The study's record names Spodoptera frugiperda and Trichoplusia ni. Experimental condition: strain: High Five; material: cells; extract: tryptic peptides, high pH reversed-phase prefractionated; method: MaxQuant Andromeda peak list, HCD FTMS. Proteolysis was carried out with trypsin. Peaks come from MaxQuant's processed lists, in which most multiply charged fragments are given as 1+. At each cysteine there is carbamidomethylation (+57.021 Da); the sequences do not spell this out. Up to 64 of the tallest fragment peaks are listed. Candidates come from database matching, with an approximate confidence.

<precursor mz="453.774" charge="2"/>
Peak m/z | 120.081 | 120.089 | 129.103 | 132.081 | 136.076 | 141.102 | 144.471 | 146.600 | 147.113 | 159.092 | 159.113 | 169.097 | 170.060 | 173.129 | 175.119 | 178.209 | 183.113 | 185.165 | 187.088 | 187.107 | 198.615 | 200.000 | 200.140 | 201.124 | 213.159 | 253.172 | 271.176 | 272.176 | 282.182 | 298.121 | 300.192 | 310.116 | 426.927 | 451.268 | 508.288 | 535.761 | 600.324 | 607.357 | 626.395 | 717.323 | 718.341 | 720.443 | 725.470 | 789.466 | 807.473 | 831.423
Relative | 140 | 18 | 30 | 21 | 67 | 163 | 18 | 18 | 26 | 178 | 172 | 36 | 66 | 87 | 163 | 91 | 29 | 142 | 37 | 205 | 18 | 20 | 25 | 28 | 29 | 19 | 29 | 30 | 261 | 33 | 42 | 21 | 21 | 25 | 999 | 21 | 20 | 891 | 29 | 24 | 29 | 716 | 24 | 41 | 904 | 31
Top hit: VSLVGYLR
Est. probability: 99%
PTMs: none
Explained intensity: 81%
Bond coverage: 6 of 7
Source protein: Riboflavin kinase (LOC113499353, A0A7E5W5V1)
Taxon: Trichoplusia ni
Measured neutral mass: 905.533 Da
Residues the ladder does not order: Y6-L7
Explained peaks: Imm-Y 136.076 | a2+ 159.113 | b2-H2O+ 169.097 | internal-SL-CO 173.129 | y1+ 175.119 | internal-SL-H2O 183.113 | internal-LV-CO 185.165 | b2+ 187.107 | internal-SL 201.124 | internal-LV 213.159 | y2-NH3+ 271.176 | b3-H2O+ 282.182 | b3+ 300.192 | y3+ 451.268 | y4+ 508.288 | y5+ 607.357 | y6+ 720.443 | y7-H2O+ 789.466 | y7+ 807.473